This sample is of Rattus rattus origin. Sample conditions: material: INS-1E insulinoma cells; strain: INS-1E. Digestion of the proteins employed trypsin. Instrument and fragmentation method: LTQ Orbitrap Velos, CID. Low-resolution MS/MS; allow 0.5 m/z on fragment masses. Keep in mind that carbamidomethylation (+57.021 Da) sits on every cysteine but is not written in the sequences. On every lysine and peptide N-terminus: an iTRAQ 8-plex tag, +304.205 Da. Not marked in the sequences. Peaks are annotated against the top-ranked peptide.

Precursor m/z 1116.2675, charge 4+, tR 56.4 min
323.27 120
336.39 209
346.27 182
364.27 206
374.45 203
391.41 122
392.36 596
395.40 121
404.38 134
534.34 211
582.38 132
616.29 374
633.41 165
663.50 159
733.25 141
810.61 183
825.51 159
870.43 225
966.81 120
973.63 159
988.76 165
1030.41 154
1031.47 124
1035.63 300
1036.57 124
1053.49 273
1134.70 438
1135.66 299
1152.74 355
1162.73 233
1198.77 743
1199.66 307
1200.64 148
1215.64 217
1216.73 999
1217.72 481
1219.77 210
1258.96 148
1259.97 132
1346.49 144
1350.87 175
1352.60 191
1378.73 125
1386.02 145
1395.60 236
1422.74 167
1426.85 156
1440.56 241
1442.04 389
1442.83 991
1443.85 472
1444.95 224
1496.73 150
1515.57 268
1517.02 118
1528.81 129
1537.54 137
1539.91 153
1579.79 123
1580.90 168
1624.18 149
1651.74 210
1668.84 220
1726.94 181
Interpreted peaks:
616.29,y4
1162.73,y8
1440.56,y10 +YD
1668.84,y12 +LD
1152.74,y18^2
1442.04,y24^2
1624.18,y27^2 +PEH
392.36,b1 +S
534.34,b3 +AA
663.50,b4 +E
810.61,b5 +M[+15.9949]
973.63,b6 +Y
1030.41,b7 +G
1216.73,b9 +SV
1579.79,b12 +PEH
870.43,y6-NH3
1422.74,y10-H2O
1651.74,y12-NH3
1198.77,b9-H2O
364.27,a1
1031.47,b7+i
1199.66,b9-H2O+i
1217.72,b9+i
Best match: SAAEM[+15.9949]YGSVPEHPSPSPLLSSSFDLDYDFQRDYYDR
Chance of being right: 0.90
PTMs: oxidation on M5; Calculated mass: 4461.0326 Da; Error: +1.9 ppm; Share of listed intensity explained: 45%; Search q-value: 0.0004; Measured neutral mass: 4461.041 Da